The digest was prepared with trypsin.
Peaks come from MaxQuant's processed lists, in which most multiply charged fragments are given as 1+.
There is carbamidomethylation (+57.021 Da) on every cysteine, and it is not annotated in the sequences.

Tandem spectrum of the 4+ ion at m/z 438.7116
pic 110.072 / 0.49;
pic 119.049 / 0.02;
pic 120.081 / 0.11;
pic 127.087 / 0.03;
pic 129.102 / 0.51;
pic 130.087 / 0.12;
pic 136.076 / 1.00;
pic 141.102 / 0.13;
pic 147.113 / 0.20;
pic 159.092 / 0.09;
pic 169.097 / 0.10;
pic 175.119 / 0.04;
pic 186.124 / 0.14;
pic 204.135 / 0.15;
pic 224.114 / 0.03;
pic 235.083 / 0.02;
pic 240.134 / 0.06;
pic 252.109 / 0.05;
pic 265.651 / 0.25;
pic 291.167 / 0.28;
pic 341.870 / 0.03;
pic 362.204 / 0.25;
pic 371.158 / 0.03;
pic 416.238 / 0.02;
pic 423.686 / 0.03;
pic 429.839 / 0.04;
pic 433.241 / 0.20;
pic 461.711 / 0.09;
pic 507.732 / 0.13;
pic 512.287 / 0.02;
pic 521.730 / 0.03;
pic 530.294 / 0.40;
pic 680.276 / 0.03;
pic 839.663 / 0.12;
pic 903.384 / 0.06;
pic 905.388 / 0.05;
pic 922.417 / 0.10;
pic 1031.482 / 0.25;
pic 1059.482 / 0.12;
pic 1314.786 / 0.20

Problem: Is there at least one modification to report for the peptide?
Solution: No modification to report.

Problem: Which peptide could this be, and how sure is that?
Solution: KGPSDWHNHYPAASGK - firm

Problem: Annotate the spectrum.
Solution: immonium H = 110.072; y1-H2O = 129.102; y1-NH3 = 130.087; immonium Y = 136.076; y1 = 147.113; immonium W = 159.092; b2-NH3 = 169.097; b2 = 186.124; y2 = 204.135; internal HN-CO = 224.114; internal PAA = 240.134; internal HN = 252.109; y6++ = 265.651; y3 = 291.167; y4 = 362.204; y5 = 433.241; b8++ = 461.711; y6-H2O = 512.287; b9-NH3++ = 521.730; y6 = 530.294; b8-NH3 = 905.388; b8 = 922.417; a9 = 1031.482; b9 = 1059.482

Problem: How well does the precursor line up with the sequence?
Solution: The deviation from the calculated m/z of 438.7117 is -0.2 ppm.

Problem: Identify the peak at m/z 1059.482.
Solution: m/z: 1059.482 | Ion: b9 | Description: the first 9 residues (KGPSDWHNH), charge 1+